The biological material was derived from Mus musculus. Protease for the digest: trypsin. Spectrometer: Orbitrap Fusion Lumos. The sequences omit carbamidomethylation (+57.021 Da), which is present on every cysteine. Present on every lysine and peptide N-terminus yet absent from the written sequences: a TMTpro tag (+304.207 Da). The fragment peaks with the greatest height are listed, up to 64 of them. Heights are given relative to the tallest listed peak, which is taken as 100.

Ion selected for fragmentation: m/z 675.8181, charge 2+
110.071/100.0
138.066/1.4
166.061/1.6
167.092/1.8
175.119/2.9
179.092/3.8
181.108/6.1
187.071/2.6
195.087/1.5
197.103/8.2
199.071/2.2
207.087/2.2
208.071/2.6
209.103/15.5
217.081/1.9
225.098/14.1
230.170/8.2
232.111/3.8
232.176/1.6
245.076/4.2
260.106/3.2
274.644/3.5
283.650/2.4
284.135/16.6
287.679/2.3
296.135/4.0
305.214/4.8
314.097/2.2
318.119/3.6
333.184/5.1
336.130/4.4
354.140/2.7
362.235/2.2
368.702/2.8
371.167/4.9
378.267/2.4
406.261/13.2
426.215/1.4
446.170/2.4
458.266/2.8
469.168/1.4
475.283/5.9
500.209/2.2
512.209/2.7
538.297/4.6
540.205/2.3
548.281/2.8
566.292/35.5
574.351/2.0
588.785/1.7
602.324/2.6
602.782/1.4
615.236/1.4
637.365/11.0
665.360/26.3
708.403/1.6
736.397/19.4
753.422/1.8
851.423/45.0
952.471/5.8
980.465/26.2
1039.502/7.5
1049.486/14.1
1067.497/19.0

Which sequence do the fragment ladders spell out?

The precursor, m/z 675.8181 with charge state 2+, has neutral mass 1349.622 Da.

The y ladder begins at 19.018 (water plus a proton) and is read from the C-terminus:
y? 284.135: +265.117 = tentatively H + Q, order unknown
y? 371.167: +87.032 = S
y? 500.209: +129.042 = E
y? 615.236: +115.027 = D
Subtracting the last y ion from MH+: 735.39 = a gap that this step does not resolve

b ladder (N-terminus first), start = proton (1.007):
b1 406.261: +405.254 = T with the terminal +304.21
b2 566.292: +160.031 = C(+57.02)
b3 665.360: +99.068 = V
b4 736.397: +71.037 = A
b5 851.423: +115.026 = D
b6 980.465: +129.042 = E
b7 1067.497: +87.032 = S
The whole peptide (MH+ - H2O) lies 265.12 above the last b ion, matching tentatively H + Q, order unknown

The steps fix TCVADES<265.117>, where a mass stands for residues that they leave open.

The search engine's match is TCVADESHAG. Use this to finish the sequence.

HAG accounts for the 265.117 gap (calc. 265.117).
Whole peptide: calculated 1349.621 Da, measured 1349.622.

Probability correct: 99%
Fragment matches: 284.135 y3, 371.167 y4, 500.209 y5, 615.236 y6, 406.261 b1, 566.292 b2, 665.360 b3, 736.397 b4, 851.423 b5, 980.465 b6, 1067.497 b7, 602.782 b8^2, 548.281 b2-18, 1049.486 b7-18, 378.267 a1, 538.297 a2, 637.365 a3, 708.403 a4, 952.471 a6, 1039.502 a7, 181.108 int. HA-28, 187.071 int. AD, 197.103 int. SH-28, 199.071 int. ES-18, 207.087 int. SH-18, 209.103 int. HA, 217.081 int. ES, 225.098 int. SH, 232.111 int. CV-28, 245.076 int. DE, 260.106 int. CV, 296.135 int. SHA, 336.130 int. ESH-18, 354.140 int. ESH, 446.170 int. CVAD, 469.168 int. DESH, 110.071 H immonium, 305.214 cleaved tag